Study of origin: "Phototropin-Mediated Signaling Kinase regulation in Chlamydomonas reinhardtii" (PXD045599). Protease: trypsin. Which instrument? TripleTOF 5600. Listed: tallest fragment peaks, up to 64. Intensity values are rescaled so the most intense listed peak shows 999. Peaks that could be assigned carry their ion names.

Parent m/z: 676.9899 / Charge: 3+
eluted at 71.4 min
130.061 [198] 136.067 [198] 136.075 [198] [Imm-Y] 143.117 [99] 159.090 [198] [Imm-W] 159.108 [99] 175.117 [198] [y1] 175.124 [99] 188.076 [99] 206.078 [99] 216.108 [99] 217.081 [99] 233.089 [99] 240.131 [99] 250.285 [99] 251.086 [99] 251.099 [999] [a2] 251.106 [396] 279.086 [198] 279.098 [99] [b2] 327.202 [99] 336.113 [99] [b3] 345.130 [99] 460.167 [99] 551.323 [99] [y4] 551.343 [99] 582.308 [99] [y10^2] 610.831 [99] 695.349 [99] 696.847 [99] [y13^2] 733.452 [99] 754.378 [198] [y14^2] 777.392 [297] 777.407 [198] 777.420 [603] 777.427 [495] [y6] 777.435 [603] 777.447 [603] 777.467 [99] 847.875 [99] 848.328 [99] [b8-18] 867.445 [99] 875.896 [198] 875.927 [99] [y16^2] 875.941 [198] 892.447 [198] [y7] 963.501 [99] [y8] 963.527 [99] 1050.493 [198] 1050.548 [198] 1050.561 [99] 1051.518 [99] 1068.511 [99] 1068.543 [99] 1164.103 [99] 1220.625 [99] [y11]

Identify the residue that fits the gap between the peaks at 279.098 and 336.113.
The gap amounts to 57.015; the matching residue is glycine (G) at residue mass 57.021.

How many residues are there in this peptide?
Number of residues: 18.

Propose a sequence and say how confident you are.
1. DYGWDTAGLSADPETFKR - 99%

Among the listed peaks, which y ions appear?
y1, y4, y6, y7, y8, y10, y11, y13, y14 and y16.

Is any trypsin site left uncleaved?
n = 1; after K17.